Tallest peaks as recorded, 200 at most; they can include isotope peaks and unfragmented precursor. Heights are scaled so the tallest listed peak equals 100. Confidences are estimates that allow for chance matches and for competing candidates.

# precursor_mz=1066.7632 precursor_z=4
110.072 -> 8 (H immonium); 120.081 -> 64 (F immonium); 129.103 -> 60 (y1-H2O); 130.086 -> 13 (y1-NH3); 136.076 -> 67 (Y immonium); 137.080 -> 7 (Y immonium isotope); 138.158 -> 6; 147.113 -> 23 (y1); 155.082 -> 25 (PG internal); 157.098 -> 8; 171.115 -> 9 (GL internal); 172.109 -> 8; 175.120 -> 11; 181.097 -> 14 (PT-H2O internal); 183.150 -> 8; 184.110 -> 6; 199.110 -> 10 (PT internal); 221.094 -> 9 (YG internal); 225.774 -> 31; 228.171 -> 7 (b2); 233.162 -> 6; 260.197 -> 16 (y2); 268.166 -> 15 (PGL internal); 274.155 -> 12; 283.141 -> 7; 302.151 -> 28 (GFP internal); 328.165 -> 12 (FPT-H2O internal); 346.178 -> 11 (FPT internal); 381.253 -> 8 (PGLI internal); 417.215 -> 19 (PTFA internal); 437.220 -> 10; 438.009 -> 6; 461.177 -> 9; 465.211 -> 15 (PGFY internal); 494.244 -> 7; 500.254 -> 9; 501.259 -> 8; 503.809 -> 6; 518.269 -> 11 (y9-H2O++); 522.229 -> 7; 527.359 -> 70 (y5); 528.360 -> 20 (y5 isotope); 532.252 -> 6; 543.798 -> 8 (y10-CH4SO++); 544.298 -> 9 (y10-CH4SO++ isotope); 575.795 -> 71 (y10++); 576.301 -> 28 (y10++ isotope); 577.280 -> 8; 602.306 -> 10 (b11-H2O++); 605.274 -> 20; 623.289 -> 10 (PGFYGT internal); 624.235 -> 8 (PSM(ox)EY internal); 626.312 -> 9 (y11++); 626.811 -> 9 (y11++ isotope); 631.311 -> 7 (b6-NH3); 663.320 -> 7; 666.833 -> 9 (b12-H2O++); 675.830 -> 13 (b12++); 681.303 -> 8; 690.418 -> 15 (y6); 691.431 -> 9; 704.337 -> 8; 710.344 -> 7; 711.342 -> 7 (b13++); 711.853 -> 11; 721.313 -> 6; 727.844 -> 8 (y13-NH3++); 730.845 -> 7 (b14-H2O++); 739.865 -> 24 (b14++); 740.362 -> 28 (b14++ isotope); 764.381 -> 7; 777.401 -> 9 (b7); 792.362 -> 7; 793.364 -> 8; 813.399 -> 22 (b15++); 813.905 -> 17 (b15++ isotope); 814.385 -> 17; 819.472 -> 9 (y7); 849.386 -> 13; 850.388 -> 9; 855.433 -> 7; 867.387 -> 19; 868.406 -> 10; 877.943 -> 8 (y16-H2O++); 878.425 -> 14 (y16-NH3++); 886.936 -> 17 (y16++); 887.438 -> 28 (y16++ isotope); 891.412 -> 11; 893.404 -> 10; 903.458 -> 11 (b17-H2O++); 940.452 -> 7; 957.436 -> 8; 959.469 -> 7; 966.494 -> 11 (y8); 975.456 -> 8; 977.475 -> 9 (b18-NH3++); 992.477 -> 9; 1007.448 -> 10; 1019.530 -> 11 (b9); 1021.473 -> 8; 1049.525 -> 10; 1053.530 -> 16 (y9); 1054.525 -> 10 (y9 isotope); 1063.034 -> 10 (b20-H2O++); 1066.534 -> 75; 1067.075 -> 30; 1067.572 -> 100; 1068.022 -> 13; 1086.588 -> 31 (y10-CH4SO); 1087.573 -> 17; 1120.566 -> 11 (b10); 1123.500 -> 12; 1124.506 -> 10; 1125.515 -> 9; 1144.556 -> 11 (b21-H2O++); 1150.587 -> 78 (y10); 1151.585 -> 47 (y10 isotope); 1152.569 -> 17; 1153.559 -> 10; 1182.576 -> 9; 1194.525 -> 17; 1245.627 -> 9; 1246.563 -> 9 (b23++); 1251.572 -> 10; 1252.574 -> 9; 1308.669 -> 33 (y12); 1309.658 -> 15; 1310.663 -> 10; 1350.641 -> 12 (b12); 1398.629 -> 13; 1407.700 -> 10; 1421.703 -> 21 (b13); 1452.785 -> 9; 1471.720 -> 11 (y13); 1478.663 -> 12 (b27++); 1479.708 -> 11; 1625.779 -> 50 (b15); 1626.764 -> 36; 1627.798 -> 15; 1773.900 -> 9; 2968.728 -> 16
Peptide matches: {"VKPGHEEELTTEAGFPTFATYGEPGFYGTPSM(ox)EYPGLIK": 0.99}
Modifications: oxidation on M32 | Molecular formula: C196H283N43O62S | Theoretical neutral mass: 4263.0034 Da | Precursor mass error: +4.7 ppm | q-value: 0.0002 | Observed mass: 4263.024 Da | Residues whose order the peaks leave open: V1-K2, P3-E7, E8-L9, T11-E12, P16-E23, P24-F26, P35-L37

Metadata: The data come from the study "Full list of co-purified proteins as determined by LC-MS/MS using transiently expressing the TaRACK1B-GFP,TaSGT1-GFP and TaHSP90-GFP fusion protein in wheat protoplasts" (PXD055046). This sample is of Triticum aestivum origin. Sample conditions: material: protoplasts; genotype: transient expression of TaSGT1-GFP; treatment: bait TaSGT1-GFP; time: 16 h after transfection; extract: immunoprecipitation eluate. Proteolytic enzyme: trypsin. Acquired with HCD fragmentation.